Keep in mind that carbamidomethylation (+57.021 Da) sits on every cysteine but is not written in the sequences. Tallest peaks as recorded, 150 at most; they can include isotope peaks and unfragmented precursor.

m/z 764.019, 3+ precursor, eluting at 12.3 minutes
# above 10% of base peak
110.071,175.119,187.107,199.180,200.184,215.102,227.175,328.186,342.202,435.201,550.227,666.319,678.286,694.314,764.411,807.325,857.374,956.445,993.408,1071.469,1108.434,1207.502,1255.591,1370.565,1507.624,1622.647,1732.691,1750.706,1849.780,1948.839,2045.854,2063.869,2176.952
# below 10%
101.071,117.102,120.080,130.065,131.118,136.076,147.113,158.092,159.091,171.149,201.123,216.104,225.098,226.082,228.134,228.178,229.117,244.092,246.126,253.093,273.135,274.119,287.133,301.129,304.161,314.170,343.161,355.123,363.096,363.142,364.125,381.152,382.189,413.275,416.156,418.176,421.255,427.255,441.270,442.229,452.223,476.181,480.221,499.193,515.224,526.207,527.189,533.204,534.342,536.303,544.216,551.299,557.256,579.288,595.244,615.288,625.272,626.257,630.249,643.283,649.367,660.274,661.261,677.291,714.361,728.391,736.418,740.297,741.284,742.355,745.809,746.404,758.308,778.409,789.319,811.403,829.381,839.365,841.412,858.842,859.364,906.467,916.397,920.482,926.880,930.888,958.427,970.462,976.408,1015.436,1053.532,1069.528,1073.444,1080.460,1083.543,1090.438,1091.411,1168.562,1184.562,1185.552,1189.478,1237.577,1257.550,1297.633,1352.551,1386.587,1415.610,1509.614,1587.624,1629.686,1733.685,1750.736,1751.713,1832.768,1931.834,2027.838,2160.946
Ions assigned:
175.119	y1 +R
304.161	y2 +E
435.201	y3 +M
550.227	y4 +D
678.286	y5 +Q
807.325	y6 +E
993.408	y7 +W
1108.434	y8 +D
1207.502	y9 +V
1370.565	y10 +Y
1507.624	y11 +H
1622.647	y12 +D
1750.706	y13 +Q
1849.780	y14 +V
1948.839	y15 +V
2063.869	y16 +D
2176.952	y17 +I
227.175	b2 +II
342.202	b3 +D
441.270	b4 +V
920.482	b8
1083.543	b9 +Y
1297.633	b11 +VD
158.092	y1-NH3
287.133	y2-NH3
418.176	y3-NH3
533.204	y4-NH3
660.274	y5-H2O
661.261	y5-NH3
789.319	y6-H2O
1091.411	y8-NH3
595.244	y9-H2O++
1352.551	y10-H2O
745.809	y11-NH3++
1732.691	y13-H2O
1931.834	y15-NH3
2045.854	y16-H2O
1080.460	y17-NH3++
199.180	a2
413.275	a4
187.107	DV-CO internal
201.123	ID-CO internal
215.102	DV internal
225.098	DH-CO internal
228.134	VQ internal
229.117	ID internal
244.092	QD internal
253.093	DH internal
273.135	HY-CO internal
301.129	HY internal
314.170	DVV internal
328.186	IDV internal
343.161	VQD internal
381.152	QDH internal
416.156	DHY internal
427.255	IDVV internal
442.229	DVVQ internal
480.221	VQDH internal
515.224	DHYV internal
544.216	QDHY internal
101.071	Imm-Q
110.071	Imm-H
136.076	Imm-Y
159.091	Imm-W
200.184	a2 13C
216.104	DV internal 13C
228.178	b2 13C
1733.685	y13-H2O 13C
1751.713	y13 13C
Proposed peptide: IIDVVQDHYVDWEQDMER, very high, 99%
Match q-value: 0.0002

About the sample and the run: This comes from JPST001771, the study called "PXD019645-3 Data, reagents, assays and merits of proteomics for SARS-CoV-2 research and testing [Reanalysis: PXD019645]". Sample details: material: cells. Digestion of the proteins employed trypsin. Instrument for these spectra: Orbitrap Fusion Lumos.